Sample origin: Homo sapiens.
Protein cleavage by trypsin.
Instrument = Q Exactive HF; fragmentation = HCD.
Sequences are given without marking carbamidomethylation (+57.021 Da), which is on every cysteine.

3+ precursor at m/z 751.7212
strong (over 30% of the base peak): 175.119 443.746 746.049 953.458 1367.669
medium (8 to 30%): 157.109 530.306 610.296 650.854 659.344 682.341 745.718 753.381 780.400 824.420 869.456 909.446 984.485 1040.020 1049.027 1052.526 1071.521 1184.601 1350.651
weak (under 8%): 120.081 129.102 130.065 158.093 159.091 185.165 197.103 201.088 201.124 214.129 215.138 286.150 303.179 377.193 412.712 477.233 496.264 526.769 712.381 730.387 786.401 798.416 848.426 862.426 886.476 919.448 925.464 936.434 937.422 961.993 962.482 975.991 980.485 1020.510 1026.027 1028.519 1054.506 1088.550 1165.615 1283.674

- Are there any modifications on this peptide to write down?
  Yes. Reportable: deamidation on N14.

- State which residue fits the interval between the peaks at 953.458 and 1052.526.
  They sit 99.068 apart, and that matches valine (V) (residue mass 99.068).

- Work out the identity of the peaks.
  175.119 (y1); 303.179 (y2); 530.306 (y4); 659.344 (y5); 886.476 (y7); 443.746 (y7++); 1088.550 (y9); 650.854 (y11++); 786.401 (y14++); 1020.510 (y19++); 1049.027 (y20++); 214.129 (b2); 496.264 (b6); 682.341 (b7); 753.381 (b8); 377.193 (b8++); 824.420 (b9); 412.712 (b9++); 953.458 (b10); 477.233 (b10++); 1052.526 (b11); 526.769 (b11++); 1165.615 (b12); 1367.669 (b14); 862.426 (b17++); 919.448 (b18++); 975.991 (b19++); 1040.020 (b20++); 157.109 (y1-H2O); 158.093 (y1-NH3); 286.150 (y2-NH3); 798.416 (y6-NH3); 869.456 (y7-NH3); 984.485 (y8-NH3); 1071.521 (y9-NH3); 1184.601 (y10-NH3); 1283.674 (y11-NH3); 197.103 (b2-NH3); 936.434 (b10-NH3); 1350.651 (b14-NH3); 925.464 (a10); 745.718 (p-H2O+++); 746.049 (p-NH3+++); 201.088 (internal-AE); 201.124 (internal-IS); 159.091 (Imm-W)

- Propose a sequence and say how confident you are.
  RGPGGAWAAEVISN[+0.9840]ARENIQR
Est. probability: 99%

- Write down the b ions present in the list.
  b2, b6, b7, b8, b9, b10, b11, b12, b14, b17, b18, b19 and b20.

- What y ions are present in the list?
  y1, y2, y4, y5, y7, y9, y11, y14, y19 and y20.

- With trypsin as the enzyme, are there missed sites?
  2 left uncut: after R1 and R16.